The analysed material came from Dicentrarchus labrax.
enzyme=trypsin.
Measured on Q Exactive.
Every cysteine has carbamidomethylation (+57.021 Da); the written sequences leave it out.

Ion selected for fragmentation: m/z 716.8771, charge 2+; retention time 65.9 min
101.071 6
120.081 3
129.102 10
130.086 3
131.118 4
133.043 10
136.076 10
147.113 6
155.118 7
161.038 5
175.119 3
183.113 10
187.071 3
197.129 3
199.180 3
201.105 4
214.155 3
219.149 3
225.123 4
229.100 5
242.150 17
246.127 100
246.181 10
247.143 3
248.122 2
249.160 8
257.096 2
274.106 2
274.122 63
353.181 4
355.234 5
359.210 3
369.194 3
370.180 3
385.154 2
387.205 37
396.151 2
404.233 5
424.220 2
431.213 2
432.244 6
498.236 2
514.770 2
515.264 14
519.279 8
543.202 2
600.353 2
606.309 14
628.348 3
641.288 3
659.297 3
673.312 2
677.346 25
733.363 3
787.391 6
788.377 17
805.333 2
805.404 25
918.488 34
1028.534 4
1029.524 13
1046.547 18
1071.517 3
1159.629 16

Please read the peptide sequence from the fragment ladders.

The precursor ion (m/z 716.8771, charge 2+) has a neutral mass of 1431.740 Da.

Here is the y series, read from the C-terminus and starting from water plus a proton (19.018):
y1 147.113: +128.095 = K
y2 246.181: +99.068 = V
y? 432.244: +186.063 = possibly W, or A + D, or E + G (order not shown)
y? 519.279: +87.035 = S
y? 606.309: +87.030 = S
y? 677.346: +71.037 = A
y? 805.404: +128.058 = Q
y? 918.488: +113.084 = L/I
y? 1046.547: +128.059 = Q
y? 1159.629: +113.082 = L/I
The gap from the last y ion to the whole peptide (MH+) is 273.12, which corresponds to possibly C(+57.02) + L/I, or S + W (order not shown)

b ladder, read from the N-terminal end, beginning with a proton (1.007):
b2 274.122: +273.115 = possibly C(+57.02) + L/I, or S + W (order not shown)
b3 387.205: +113.083 = L/I
b4 515.264: +128.059 = Q
b5 628.348: +113.084 = L/I

Combined: (273.115 Da)LQLQASS(186.063 Da)VK. These steps give only the mass of each gap. L is written for L/I.

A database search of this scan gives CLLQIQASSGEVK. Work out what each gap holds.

273.115 = C(+57.02)L (calculated 273.115)
186.063 = GE (calculated 186.064)
Calculated mass 1431.739 Da; observed 1431.740 Da.

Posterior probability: 0.99
Ion assignments:
101.07  immonium Q
129.10  y1-H2O+
130.09  y1-NH3+
133.04  a1+
147.11  y1+
187.07  int GE
214.16  int LQ-CO
242.15  int LQ
246.13  a2+
246.18  y2+
274.12  b2+
355.23  int LLQ
359.21  a3+
369.19  b3-H2O+
387.21  b3+
432.24  y4+
498.24  b4-NH3+
514.77  y10-H2O++
515.26  b4+
519.28  y5+
600.35  a5+
606.31  y6+
628.35  b5+
677.35  y7+
787.39  y8-H2O+
788.38  y8-NH3+
805.40  y8+
918.49  y9+
1028.53  y10-H2O+
1029.52  y10-NH3+
1046.55  y10+
1159.63  y11+